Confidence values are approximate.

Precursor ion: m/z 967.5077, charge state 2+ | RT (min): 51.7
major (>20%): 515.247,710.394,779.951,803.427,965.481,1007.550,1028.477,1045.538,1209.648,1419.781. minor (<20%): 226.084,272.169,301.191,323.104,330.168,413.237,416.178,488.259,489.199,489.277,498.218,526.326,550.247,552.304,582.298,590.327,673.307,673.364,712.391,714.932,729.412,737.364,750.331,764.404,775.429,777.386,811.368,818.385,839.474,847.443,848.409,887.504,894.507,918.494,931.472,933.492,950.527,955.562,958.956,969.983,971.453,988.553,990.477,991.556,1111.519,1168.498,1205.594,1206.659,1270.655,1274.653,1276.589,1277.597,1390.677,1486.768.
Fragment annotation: 1419.781 is y13; 515.247 is b5; 710.394 is y13^2+; 1209.648 is y11; 416.178 is internal TENA; 330.168 is b3; 498.218 is b5-NH3; 1270.655 is b12-H2O; 775.429 is y7; 764.404 is b8-H2O
Possible peptides: {"VTENAPLGYTIETIIDGK": 0.60}
Measured neutral mass: 1933.001 Da

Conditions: The specimen is from Arabidopsis thaliana. The sample: extract: IgG bead affinity purification, in-gel tryptic digest. Protease for the digest: trypsin. Note that the instrument was maXis.